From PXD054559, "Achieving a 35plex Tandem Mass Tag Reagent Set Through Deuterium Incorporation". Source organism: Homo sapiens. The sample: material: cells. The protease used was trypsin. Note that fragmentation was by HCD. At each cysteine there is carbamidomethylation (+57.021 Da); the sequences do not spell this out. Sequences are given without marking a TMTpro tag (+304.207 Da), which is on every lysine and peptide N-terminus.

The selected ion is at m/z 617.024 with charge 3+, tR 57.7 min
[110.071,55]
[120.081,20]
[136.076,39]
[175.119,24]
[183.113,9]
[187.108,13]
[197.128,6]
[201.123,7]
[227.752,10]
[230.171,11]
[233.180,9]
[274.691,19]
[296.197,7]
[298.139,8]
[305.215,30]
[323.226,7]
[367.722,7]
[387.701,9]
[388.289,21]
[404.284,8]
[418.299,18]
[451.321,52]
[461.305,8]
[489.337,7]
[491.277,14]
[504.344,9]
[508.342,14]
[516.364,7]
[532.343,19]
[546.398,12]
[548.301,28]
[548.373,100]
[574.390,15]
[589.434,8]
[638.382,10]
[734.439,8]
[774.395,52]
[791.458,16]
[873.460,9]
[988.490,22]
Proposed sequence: GEGPEVDVTLPK
Chance of being right: 0.99
Modified residues: only the fixed ones
Elemental formula: C70[13C]14H139N15[15N]4O26
Calculated mass: 1848.0490 Da
Matched intensity: 44%
Bonds covered: 7 of 11
Measured neutral mass: 1848.050 Da
Fragment assignments: y1 = 451.32 | y2 = 548.37 | y2²⁺ = 274.69 | b2 = 491.28 | b3 = 548.30 | b5 = 774.40 | b6 = 873.46 | b7 = 988.49 | whole tag = 305.22